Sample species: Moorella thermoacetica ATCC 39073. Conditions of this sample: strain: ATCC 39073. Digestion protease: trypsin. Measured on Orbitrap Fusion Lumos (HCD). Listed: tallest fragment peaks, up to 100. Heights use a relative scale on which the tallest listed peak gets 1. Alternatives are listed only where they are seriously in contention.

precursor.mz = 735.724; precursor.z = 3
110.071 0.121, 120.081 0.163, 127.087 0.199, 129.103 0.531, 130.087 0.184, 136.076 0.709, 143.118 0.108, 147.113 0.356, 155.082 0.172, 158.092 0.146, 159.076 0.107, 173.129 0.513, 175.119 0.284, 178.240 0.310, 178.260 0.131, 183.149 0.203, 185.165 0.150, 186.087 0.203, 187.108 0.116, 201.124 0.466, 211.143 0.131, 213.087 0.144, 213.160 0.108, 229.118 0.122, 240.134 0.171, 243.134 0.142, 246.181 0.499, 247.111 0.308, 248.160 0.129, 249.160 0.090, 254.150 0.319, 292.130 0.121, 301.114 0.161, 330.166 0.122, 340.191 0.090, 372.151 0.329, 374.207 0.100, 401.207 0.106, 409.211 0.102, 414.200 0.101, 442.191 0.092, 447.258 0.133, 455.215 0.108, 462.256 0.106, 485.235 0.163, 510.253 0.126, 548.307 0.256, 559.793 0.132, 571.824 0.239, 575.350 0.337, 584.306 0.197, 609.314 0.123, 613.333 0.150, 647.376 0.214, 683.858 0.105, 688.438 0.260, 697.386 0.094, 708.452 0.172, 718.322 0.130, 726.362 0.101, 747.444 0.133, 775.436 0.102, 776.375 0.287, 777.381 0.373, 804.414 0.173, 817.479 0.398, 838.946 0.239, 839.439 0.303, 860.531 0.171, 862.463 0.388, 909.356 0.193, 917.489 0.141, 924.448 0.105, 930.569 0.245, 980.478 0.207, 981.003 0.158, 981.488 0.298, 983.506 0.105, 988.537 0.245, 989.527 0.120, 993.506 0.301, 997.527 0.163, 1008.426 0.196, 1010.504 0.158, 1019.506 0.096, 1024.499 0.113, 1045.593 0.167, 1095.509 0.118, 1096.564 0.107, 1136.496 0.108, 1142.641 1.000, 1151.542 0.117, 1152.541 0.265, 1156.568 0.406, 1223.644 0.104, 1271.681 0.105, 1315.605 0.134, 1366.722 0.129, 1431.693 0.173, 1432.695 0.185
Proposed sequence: ASLEKPELEVVAINDITDVK with a sodium ion in place of a proton (+21.982 Da); the site is not settled (0.90)
Observed mass: 2204.150 Da
Annotation:
- 129.103: y1-H2O
- 130.087: y1-NH3
- 147.113: y1
- 159.076: b2
- 246.181: y2
- 254.150: b3-H2O
- 401.207: b4
- 462.256: y4
- 510.253: b9++
- 559.793: b10++
- 575.350: y5
- 609.314: b11++
- 777.381: b7
- 804.414: y7
- 838.946: y15++
- 917.489: y8
- 988.537: y9
- 1019.506: b9